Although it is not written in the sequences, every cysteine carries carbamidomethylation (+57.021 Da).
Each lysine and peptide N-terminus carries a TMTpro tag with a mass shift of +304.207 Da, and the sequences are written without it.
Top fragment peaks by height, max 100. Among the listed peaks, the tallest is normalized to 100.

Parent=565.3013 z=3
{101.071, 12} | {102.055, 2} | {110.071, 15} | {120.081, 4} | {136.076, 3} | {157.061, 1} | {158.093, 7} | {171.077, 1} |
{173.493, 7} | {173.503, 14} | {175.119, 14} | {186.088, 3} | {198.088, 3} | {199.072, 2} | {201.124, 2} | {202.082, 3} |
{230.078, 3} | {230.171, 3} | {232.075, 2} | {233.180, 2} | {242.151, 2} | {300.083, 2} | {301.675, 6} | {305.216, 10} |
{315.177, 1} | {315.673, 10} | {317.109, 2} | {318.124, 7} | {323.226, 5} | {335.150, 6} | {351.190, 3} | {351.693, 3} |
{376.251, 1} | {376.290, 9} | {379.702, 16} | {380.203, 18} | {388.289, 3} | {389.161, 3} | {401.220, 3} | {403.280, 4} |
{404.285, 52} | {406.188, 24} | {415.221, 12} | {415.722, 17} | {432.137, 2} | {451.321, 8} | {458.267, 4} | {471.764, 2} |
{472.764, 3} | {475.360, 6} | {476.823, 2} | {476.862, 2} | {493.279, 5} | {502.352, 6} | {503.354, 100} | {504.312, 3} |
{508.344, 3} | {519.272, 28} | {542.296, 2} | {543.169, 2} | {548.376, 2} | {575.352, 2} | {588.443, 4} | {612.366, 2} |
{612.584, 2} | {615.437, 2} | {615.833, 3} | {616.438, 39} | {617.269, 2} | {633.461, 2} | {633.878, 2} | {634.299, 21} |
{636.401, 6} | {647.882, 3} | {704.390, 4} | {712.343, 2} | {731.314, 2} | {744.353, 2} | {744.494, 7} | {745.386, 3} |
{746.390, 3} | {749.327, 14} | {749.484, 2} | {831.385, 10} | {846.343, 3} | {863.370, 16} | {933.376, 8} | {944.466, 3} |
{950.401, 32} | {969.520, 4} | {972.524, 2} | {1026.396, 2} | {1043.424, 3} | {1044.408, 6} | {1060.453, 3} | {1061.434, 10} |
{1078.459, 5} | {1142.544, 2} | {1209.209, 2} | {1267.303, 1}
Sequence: VVIQSNDDIACR, very high
Molecular formula: C64[13C]7H121N19[15N]2O24S | Error: +1.8 ppm | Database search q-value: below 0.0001 | From protein: Ubiquitin carboxyl-terminal hydrolase 9X (Usp9x, P70398) | Position in protein: 777-788
Fragment matches:
175.119 y1 +R
335.150 y2 +C
406.188 y3 +A
519.272 y4 +I
634.299 y5 +D
749.327 y6 +D
863.370 y7 +N
950.401 y8 +S
1078.459 y9 +Q
404.285 b1 +V
503.354 b2 +V
616.438 b3 +I
744.494 b4 +Q
158.093 y1-NH3
318.124 y2-NH3
389.161 y3-NH3
617.269 y5-NH3
731.314 y6-H2O
846.343 y7-NH3
933.376 y8-NH3
1060.453 y9-H2O
1061.434 y9-NH3
376.290 a1
475.360 a2
588.443 a3
202.082 int SN
230.078 int ND
232.075 int AC
242.151 int IQ
317.109 int SND
432.137 int SNDD
101.071 Q immonium
305.216 whole tag

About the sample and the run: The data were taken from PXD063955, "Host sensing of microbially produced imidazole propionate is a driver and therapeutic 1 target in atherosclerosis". The sample under study is from Mus musculus. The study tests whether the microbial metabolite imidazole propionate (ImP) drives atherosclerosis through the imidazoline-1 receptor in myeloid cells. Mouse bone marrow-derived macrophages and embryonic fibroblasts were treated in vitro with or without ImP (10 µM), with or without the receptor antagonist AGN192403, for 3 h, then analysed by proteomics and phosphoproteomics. Peptides were produced with trypsin as the protease. The instrument in this experiment was Orbitrap Fusion; ions were fragmented by HCD.